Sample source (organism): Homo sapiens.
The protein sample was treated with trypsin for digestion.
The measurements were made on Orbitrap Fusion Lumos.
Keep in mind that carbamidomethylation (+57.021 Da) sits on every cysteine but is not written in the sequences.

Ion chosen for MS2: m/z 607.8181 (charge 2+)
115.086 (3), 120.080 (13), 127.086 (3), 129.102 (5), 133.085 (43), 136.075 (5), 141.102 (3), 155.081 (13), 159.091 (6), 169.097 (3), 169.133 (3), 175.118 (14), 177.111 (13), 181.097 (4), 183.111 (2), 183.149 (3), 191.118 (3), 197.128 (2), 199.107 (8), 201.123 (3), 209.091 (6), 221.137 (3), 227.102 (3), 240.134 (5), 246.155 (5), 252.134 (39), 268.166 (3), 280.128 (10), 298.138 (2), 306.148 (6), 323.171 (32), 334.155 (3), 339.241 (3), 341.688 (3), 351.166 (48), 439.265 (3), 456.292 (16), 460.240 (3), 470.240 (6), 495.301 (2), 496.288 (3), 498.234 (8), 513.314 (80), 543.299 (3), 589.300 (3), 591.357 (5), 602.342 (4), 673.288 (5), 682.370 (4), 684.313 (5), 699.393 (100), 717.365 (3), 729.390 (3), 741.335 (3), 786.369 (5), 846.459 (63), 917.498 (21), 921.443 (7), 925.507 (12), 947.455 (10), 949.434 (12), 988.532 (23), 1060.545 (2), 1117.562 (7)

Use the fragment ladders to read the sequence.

The 2+ precursor at m/z 607.8181 corresponds to a neutral mass of 1213.622 Da.

y fragments, read from the C-terminus, starting with one water and one proton (19.018):
y1 175.118: +156.100 = R
y2 246.155: +71.037 = A
y4 456.292: +210.137 = perhaps L/I + P (order unknown)
y5 513.314: +57.022 = G
y6 699.393: +186.079 = W
y7 846.459: +147.066 = F
y8 917.498: +71.039 = A
y9 988.532: +71.034 = A
Between the last y ion and the whole peptide (MH+): 226.10 = perhaps E + P (order unknown)

Stepping through the b ions from the N-terminus, beginning from a proton (1.007):
b2 227.102: +226.095 = perhaps E + P (order unknown)
b3 298.138: +71.036 = A

Putting the steps together: <226.095>AAFWG<210.137>AR. This is not a full sequence.

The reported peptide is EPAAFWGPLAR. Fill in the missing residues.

EP weighs 226.095, for the gap of 226.095.
PL weighs 210.137, for the gap of 210.137.
The peptide's calculated mass is 1213.624 Da.

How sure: very high
Matched peaks: 120.080: imm F, 127.086: internal GP-28, 141.102: internal PA-28, 155.081: internal GP, 159.091: imm W, 169.097: internal PA, 175.118: y1, 199.107: a2, 209.091: b2-18, 227.102: b2, 240.134: internal PAA, 246.155: y2, 268.166: internal GPL, 280.128: b3-18, 298.138: b3, 334.155: internal FW, 341.688: y6-17^2, 351.166: b4-18, 439.265: y4-17, 456.292: y4, 496.288: y5-17, 498.234: b5-18, 513.314: y5, 543.299: y10^2, 682.370: y6-17, 684.313: b6-18, 699.393: y6, 741.335: b7-18, 846.459: y7, 917.498: y8, 988.532: y9